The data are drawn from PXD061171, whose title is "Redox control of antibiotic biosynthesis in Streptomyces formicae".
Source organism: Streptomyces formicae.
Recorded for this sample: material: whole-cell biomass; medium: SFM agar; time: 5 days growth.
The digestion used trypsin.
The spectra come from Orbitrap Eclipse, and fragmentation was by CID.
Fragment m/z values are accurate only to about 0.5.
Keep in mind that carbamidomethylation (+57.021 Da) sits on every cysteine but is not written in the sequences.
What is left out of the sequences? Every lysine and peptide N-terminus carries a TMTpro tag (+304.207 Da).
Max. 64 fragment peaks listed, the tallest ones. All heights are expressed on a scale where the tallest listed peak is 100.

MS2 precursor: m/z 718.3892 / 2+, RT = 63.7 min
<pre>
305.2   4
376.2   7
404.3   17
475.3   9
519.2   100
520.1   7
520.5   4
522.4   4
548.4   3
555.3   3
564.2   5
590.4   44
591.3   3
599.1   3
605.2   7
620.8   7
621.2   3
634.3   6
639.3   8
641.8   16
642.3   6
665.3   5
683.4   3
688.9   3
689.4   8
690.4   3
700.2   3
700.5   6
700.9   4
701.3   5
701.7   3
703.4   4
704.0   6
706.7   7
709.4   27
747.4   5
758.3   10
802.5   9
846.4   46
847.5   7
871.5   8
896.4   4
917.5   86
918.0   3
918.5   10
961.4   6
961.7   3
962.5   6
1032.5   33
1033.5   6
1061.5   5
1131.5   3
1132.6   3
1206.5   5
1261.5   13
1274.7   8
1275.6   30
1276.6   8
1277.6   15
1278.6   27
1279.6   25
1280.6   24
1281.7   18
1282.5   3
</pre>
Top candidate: VADVLDGSAER (very strong, 99%)
Modifications: only the fixed ones; Chemical formula: C54[13C]7H103N15[15N]2O22; Error: -0.0 ppm; Explained intensity: 57%; Bond coverage: 9 of 10; From protein: Signal transduction histidine-protein kinase/phosphatase MprB (KY5_3224c, A0A291Q9E0); Location: 185-195; Protein's organism: Streptomyces formicae; Residues the ladder does not order: G7-S8
What each peak is: 376.2 [a(1)]; 404.3 [b(1)]; 475.3 [b(2)]; 519.2 [y(5)]; 520.1 [y(5) 13C]; 590.4 [b(3)]; 591.3 [b(3) 13C]; 634.3 [y(6)]; 689.4 [b(4)]; 690.4 [b(4) 13C]; 709.4 [precursor-H2O++]; 747.4 [y(7)]; 802.5 [b(5)]; 846.4 [y(8)]; 847.5 [y(8) 13C]; 917.5 [b(6)]; 961.4 [y(9)]; 1032.5 [y(10)]; 1033.5 [y(10) 13C]; 1061.5 [b(8)]; 1132.6 [b(9)]; 1261.5 [b(10)]